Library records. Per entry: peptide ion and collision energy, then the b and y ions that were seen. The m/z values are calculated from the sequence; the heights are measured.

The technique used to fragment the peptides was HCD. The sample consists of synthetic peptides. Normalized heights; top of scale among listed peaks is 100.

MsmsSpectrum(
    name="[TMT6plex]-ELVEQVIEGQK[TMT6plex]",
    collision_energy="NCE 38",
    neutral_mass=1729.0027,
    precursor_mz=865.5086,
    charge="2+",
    productMz=[359.213, 376.276, 472.297, 504.334, 561.356, 571.365, 690.398, 700.408, 803.482, 828.466, 902.551, 927.535, 1030.609, 1040.619, 1159.652, 1169.661, 1226.683, 1258.720, 1354.742, 1371.804],
    abundance=[100.0, 44.0, 72.0, 10.0, 48.0, 38.0, 24.0, 32.0, 20.0, 39.0, 10.0, 23.0, 6.0, 9.0, 9.0, 6.0, 2.0, 4.0, 1.0, 2.0],
    annotation=["b_1", "y_1", "b_2", "y_2", "y_3", "b_3", "y_4", "b_4", "y_5", "b_5", "y_6", "b_6", "y_7", "b_7", "y_8", "b_8", "b_9", "y_9", "b_10", "y_10"]
)

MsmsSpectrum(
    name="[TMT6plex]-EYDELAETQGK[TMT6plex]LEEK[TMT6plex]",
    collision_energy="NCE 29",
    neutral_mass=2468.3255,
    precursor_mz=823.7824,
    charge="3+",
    productMz=[359.213, 376.276, 505.318, 522.276, 581.366, 634.361, 637.303, 645.395, 695.919, 747.445, 760.440, 766.346, 795.959, 852.501, 861.951, 879.430, 917.022, 918.493, 950.467, 974.536, 983.014, 1047.536, 1056.067, 1079.509, 1161.724],
    abundance=[19.0, 28.0, 18.0, 5.0, 12.0, 13.0, 42.0, 11.0, 43.0, 17.0, 19.0, 15.0, 13.0, 23.0, 31.0, 5.0, 100.0, 21.0, 13.0, 18.0, 40.0, 23.0, 32.0, 14.0, 4.0],
    annotation=["b_1", "y_1", "y_2", "b_2", "y_6++", "y_3", "b_3", "y_7++", "y_8++", "y_4", "y_9++", "b_4", "y_10++", "y_11++", "b_11++", "b_5", "y_12++", "b_12++", "b_6", "y_13++", "b_13++", "b_14++", "y_14++", "b_7", "y_6"]
)

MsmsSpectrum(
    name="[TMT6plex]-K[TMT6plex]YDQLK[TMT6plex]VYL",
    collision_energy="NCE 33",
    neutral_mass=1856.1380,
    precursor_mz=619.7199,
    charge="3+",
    productMz=[294.218, 295.165, 375.749, 433.263, 497.292, 553.834, 554.334, 732.463, 751.492, 781.997, 864.576, 865.518, 992.634, 1107.661],
    abundance=[3.0, 4.0, 5.0, 100.0, 10.0, 9.0, 5.0, 5.0, 6.0, 5.0, 5.0, 4.0, 23.0, 4.0],
    annotation=["b_1++", "y_2", "b_2++", "b_3++", "b_4++", "b_5++", "y_7++", "b_6++", "y_4", "b_7++", "y_5", "b_3", "y_6", "y_7"]
)

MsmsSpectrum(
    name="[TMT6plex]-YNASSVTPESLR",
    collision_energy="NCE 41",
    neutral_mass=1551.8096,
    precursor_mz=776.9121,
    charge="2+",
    productMz=[175.119, 288.203, 375.235, 393.234, 507.276, 578.314, 601.330, 665.346, 702.378, 752.378, 801.446, 851.446, 888.479, 952.494, 975.511, 1046.548, 1160.591, 1178.589, 1265.621, 1378.705],
    abundance=[100.0, 13.0, 54.0, 43.0, 50.0, 32.0, 35.0, 40.0, 11.0, 74.0, 11.0, 46.0, 14.0, 44.0, 24.0, 18.0, 35.0, 9.0, 5.0, 14.0],
    annotation=["y_1", "y_2", "y_3", "b_1", "b_2", "b_3", "y_5", "b_4", "y_6", "b_5", "y_7", "b_6", "y_8", "b_7", "y_9", "y_10", "y_11", "b_9", "b_10", "b_11"]
)

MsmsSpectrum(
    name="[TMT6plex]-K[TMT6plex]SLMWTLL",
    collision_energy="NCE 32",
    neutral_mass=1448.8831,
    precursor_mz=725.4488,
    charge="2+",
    productMz=[132.102, 245.186, 346.234, 459.796, 552.836, 587.428, 603.359, 659.901, 674.460, 787.544, 918.585, 1104.664, 1205.712],
    abundance=[1.0, 8.0, 2.0, 40.0, 48.0, 4.0, 100.0, 33.0, 2.0, 5.0, 9.0, 4.0, 3.0],
    annotation=["y_1", "y_2", "y_3", "b_4++", "b_5++", "b_1", "b_6++", "b_7++", "b_2", "b_3", "b_4", "b_5", "b_6"]
)

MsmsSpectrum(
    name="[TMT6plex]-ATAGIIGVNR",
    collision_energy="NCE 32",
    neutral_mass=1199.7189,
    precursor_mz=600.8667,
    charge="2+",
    productMz=[175.119, 301.207, 402.255, 473.292, 530.314, 558.336, 643.398, 728.441, 756.482, 799.478, 813.503, 900.526, 912.572, 1026.615],
    abundance=[50.0, 37.5, 25.0, 12.5, 37.5, 12.5, 100.0, 37.5, 50.0, 37.5, 87.5, 75.0, 37.5, 37.5],
    annotation=["y_1", "b_1", "b_2", "b_3", "b_4", "y_5", "b_5", "y_7", "b_6", "y_8", "b_7", "y_9", "b_8", "b_9"]
)